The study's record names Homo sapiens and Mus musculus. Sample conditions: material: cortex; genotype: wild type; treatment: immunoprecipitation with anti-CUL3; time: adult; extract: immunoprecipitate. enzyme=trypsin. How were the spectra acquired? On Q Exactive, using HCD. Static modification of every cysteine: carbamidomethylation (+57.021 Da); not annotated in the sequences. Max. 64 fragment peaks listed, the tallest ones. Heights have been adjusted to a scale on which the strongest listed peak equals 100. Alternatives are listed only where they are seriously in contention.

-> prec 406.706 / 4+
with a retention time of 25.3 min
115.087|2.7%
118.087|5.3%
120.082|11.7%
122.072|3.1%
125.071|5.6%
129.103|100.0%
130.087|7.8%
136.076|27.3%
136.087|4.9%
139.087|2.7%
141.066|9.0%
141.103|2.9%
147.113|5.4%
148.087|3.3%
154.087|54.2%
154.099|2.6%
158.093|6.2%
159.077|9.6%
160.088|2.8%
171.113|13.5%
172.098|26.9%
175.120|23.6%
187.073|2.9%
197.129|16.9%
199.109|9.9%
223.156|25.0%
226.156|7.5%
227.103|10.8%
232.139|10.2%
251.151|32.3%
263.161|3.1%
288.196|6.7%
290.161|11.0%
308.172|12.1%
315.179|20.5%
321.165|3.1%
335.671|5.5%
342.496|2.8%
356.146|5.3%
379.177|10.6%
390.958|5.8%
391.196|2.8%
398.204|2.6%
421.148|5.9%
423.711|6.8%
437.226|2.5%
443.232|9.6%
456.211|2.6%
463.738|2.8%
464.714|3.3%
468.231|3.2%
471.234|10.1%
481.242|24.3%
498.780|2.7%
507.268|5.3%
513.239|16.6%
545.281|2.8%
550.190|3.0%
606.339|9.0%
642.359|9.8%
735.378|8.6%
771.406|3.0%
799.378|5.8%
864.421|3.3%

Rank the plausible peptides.
HLGYKPEEYKM(ox)GR (0.99)

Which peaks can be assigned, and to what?
m/z 175.12: y1
m/z 232.14: y2
m/z 379.18: y3
m/z 507.27: y4
m/z 335.67: y5^2+
m/z 799.38: y6
m/z 464.71: y7^2+
m/z 513.24: y8^2+
m/z 342.50: y8^3+
m/z 251.15: b2
m/z 308.17: b3
m/z 471.23: b4
m/z 158.09: y1-NH3
m/z 315.18: y3-CH4SO
m/z 606.34: y5-CH4SO
m/z 735.38: y6-CH4SO
m/z 864.42: y7-CH4SO
m/z 481.24: y8-CH4SO^2+
m/z 290.16: b3-H2O
m/z 223.16: a2
m/z 356.15: int. PEE
m/z 136.08: immonium Y

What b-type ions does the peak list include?
b2, b3 and b4.

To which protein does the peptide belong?
Unconventional myosin-Ic (MYO1C, O00159, Homo sapiens), residues 700 to 712; number of other genes with the same peptide: 1.

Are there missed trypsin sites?
1, after K10.